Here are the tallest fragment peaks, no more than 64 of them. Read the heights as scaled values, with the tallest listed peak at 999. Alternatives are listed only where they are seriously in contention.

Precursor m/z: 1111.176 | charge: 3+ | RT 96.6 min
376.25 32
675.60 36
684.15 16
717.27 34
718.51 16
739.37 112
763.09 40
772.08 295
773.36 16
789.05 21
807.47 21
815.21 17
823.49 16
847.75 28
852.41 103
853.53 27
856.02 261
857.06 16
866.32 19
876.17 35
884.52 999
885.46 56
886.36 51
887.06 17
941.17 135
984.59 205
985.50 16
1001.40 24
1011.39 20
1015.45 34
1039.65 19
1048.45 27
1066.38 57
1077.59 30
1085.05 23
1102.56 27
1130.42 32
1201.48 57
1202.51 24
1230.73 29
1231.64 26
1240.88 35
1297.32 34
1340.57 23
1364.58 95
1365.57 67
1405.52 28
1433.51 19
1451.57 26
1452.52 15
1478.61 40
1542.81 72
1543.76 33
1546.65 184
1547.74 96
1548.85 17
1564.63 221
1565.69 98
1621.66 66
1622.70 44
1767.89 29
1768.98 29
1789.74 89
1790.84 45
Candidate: NSMHVDMADEAYSIGPAPSQQSYLSM[Oxidation]EK[TMT6plex] [high]
Formula: C138[13C]4H220N35[15N]O50S3; Theoretical neutral mass: 3330.5046 Da; Intensity explained: 81%; Protein's organism: Homo sapiens; Order taken from the database: N1-D9, P18-Q20, M26-E27
Peak labels:
376.25,y1+
739.37,y4+
772.08,y11++
807.47,y12++
852.41,y5+
853.53,y5+ isotope
856.02,y13++
884.52,y14++
941.17,y15++
984.59,y16++
1001.40,b9+
1015.45,y6+
1102.56,y7+
1130.42,b10+
1201.48,b11+
1202.51,b11+ isotope
1230.73,y8+
1297.32,b24++
1340.57,b25++
1364.58,b12+
1365.57,b12+ isotope
1451.57,b13+
1452.52,b13+ isotope
1478.61,b27++
1542.81,y11+
1543.76,y11+ isotope
1546.65,b14-H2O+
1547.74,b14-H2O+ isotope
1564.63,b14+
1621.66,b15+
1622.70,b15+ isotope
1767.89,y14+
1768.98,y14+ isotope
1789.74,b17+
1790.84,b17+ isotope

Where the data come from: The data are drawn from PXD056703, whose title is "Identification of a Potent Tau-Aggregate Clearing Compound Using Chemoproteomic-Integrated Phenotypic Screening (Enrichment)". The sample was sourced from Homo sapiens. Live SH-SY5Y cells treated with probe (5 µM) ± competitor (25 µM) 30 min; lysis, CuAAC click to biotin-azide, MeOH/CHCl3 precipitation, reduction/alkylation, streptavidin enrichment, on-bead trypsin digestion, TMT labelling, fractionation; Orbitrap Fusion Lumos. Recorded for this sample: strain: SH-SY5Y; material: cell lysate; extract: streptavidin enrichment of probe-labelled proteins. The peptides come from proteins digested with trypsin. These are CID spectra acquired on Orbitrap Fusion Lumos. Fragment tolerance: 0.5 m/z.